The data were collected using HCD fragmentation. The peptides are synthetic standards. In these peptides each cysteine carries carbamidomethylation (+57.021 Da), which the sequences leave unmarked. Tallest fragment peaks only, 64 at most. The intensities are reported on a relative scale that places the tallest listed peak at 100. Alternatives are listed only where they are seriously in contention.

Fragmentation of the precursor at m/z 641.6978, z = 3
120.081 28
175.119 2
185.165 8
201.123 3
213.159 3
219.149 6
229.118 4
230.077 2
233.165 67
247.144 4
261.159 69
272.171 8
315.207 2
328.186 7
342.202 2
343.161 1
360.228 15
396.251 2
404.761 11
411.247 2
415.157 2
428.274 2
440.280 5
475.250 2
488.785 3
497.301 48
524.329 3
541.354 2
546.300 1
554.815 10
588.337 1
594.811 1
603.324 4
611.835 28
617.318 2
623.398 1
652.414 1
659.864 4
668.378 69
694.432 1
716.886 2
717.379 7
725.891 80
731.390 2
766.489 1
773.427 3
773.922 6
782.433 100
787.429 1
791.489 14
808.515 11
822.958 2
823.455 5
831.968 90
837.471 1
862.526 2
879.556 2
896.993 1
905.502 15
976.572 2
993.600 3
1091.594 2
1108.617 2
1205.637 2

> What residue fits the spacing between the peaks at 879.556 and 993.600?
The match is asparagine (N): gap 114.044, residue mass 114.043.

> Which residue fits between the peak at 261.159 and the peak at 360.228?
Taking the difference yields 99.069, in agreement with valine (V), residue mass 99.068.

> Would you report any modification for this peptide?
No modifications to list.

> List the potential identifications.
#1 LFVLDLNDNAPAVLRPR: 99%

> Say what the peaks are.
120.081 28 Imm-F
175.119 2 y(1)
185.165 8 internal VL-CO
201.123 3 internal LD-CO
213.159 3 internal VL
219.149 6 internal FV-CO
229.118 4 internal LD
230.077 2 internal ND
233.165 67 a(2)
247.144 4 internal FV
261.159 69 b(2)
272.171 8 y(2)
315.207 2 ?
328.186 7 internal VLD
342.202 2 internal LDL
343.161 1 internal DLN
360.228 15 b(3)
396.251 2 y(7)-NH3^2
404.761 11 y(7)^2
411.247 2 y(3)-NH3
415.157 2 internal NDNA
428.274 2 y(3)
440.280 5 y(8)^2
475.250 2 ?
488.785 3 y(9)-NH3^2
497.301 48 y(9)^2
524.329 3 y(4)-NH3
541.354 2 y(4)
546.300 1 y(10)-NH3^2
554.815 10 y(10)^2
588.337 1 b(5)
594.811 1 ?
603.324 4 y(11)-NH3^2
611.835 28 y(11)^2
617.318 2 ?
623.398 1 y(5)-NH3
652.414 1 ?
659.864 4 y(12)-NH3^2
668.378 69 y(12)^2
694.432 1 y(6)-NH3
716.886 2 y(13)-H2O^2
717.379 7 y(13)-NH3^2
725.891 80 y(13)^2
731.390 2 ?
766.489 1 ?
773.427 3 y(14)-H2O^2
773.922 6 y(14)-NH3^2
782.433 100 y(14)^2
787.429 1 ?
791.489 14 y(7)-NH3
808.515 11 y(7)
822.958 2 y(15)-H2O^2
823.455 5 y(15)-NH3^2
831.968 90 y(15)^2
837.471 1 ?
862.526 2 y(8)-NH3
879.556 2 y(8)
896.993 1 y(16)-NH3^2
905.502 15 y(16)^2
976.572 2 y(9)-NH3
993.600 3 y(9)
1091.594 2 y(10)-NH3
1108.617 2 y(10)
1205.637 2 y(11)-NH3

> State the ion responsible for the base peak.
m/z 782.433: y(14)^2, the last 14 residues (LDLNDNAPAVLRPR), charge 2+.